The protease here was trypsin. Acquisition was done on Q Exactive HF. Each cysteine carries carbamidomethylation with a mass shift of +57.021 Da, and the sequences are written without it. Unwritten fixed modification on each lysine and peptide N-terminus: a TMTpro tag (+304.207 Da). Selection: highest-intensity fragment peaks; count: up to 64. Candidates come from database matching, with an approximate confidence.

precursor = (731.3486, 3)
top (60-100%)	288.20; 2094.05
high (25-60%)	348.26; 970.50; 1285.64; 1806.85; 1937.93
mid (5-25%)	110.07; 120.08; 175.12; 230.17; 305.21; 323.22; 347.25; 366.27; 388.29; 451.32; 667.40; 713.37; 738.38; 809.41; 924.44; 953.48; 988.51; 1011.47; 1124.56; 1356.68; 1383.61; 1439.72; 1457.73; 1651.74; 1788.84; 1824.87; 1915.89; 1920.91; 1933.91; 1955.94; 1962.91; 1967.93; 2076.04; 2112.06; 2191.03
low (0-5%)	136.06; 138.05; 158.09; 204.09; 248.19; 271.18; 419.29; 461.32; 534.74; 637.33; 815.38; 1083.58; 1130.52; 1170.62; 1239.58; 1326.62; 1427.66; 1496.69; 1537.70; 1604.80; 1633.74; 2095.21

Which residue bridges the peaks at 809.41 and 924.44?
Observed difference: 115.03. Matching residue: aspartate (D). Residue mass: 115.03.

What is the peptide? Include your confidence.
1. RHS(+79.97)TSDLSDATFSDIR (probable)

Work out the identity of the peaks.
288.20: y2; 1806.85: b14-H3PO4; 970.50: b6-H3PO4; 1285.64: b9-H3PO4; 175.12: y1; 809.41: y7; 1124.56: y10; 110.07: Imm-H; 1011.47: y9; 1356.68: b10-H3PO4; 1457.73: b11-H3PO4; 924.44: y8; 667.40: b3-H3PO4; 305.21: tag ion; 738.38: y6; 120.08: Imm-F; 1383.61: b9; 534.74: b6^2+; 461.32: b1; 1239.58: y11; 1326.62: y12; 271.18: y2-NH3; 1604.80: b12-H3PO4; 1496.69: y14-H3PO4; 1633.74: y15-H3PO4; 1083.58: b7-H3PO4; 1537.70: b11-H2O; 158.09: y1-NH3; 1427.66: y13; 1170.62: b8-H3PO4; 637.33: y5

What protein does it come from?
Rho GTPase activating protein 23 (Arhgap23, F1M2D4), residues 702 to 717 (not unique: other genes encoding it, 1).

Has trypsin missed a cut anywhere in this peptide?
1 skipped, after R1.

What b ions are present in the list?
b1, b6 and b9.